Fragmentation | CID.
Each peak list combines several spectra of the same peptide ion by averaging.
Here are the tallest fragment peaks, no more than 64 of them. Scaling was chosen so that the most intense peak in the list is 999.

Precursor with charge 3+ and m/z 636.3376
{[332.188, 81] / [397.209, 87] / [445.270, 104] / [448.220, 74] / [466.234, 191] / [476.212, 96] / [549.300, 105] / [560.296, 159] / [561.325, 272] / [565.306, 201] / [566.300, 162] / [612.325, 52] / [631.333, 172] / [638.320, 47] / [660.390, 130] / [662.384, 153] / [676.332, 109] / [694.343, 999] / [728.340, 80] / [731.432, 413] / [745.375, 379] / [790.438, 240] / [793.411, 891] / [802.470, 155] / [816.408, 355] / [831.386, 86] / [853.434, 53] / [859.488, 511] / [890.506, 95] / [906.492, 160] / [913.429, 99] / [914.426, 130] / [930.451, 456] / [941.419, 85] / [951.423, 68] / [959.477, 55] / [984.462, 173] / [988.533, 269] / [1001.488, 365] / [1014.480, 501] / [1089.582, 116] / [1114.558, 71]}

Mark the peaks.
y3+ +NAK (332.188); y4+ +L (445.270); y5+ +D (560.296); y6+ +A (631.333); y7+ +N (745.375); y8+ +A (816.408); y9+ +N (930.451); y10+ +A (1001.488); b5+ (466.234); b6+ +V (565.306); b7+ +E (694.343); b8+ +V (793.411); b8++ (397.209); b9+ +L (906.492); y9-NH3+ (913.429); y10-NH3+ (984.462); b5-H2O+ (448.220); b7-H2O+ (676.332)

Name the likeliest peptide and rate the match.
GHLSAVEVLANANADLNAK (near certain)

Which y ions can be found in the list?
y3, y4, y5, y6, y7, y8, y9 and y10.

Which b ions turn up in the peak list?
b5, b6, b7, b8 and b9.

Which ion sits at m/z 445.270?
The peak at m/z 445.270 is the ion y4+, which here means the last 4 residues (LNAK), charge 1+.

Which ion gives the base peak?
That peak, m/z 694.343, is b7+: the first 7 residues (GHLSAVE), charge 1+.